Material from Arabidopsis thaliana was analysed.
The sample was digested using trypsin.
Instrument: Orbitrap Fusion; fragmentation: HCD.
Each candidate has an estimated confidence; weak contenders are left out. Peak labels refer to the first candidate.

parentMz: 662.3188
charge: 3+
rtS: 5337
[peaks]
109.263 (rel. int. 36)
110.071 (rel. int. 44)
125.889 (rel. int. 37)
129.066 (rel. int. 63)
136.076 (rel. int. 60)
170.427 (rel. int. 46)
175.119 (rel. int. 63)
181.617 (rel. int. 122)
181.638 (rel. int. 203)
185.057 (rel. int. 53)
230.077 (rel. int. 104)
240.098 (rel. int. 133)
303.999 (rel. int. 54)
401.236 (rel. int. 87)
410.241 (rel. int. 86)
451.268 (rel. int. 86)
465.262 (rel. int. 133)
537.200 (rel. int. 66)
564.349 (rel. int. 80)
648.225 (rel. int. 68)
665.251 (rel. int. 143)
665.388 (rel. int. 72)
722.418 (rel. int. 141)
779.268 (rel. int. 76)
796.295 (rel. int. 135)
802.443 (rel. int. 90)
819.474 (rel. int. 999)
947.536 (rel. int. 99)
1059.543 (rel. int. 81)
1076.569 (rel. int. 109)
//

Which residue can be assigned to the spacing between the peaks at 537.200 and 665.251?
Observed difference: 128.051. Matching residue: glutamine (Q). Residue mass: 128.059.

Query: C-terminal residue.
Arginine [R].

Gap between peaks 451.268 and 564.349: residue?
A difference of 113.081 is observed; it matches leucine or isoleucine (L/I), residue mass 113.084.

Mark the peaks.
175.119: y_1 +R, 451.268: y_3 +YL, 564.349: y_4 +I, 665.388: y_5 +T, 722.418: y_6 +G, 819.474: y_7 +P, 410.241: y_7++, 947.536: y_8 +Q, 1076.569: y_9 +E, 230.077: b_2 +ND, 537.200: b_5 +SGY, 665.251: b_6 +Q, 796.295: b_7 +M, 802.443: y_7-NH3, 401.236: y_7-H2O++, 465.262: y_8-H2O++, 1059.543: y_9-NH3, 648.225: b_6-NH3, 779.268: b_7-NH3, 136.076: Y immonium

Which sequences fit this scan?
NDSGYQMIEQPGTIYLR
Assignment confidence: very strong, 99%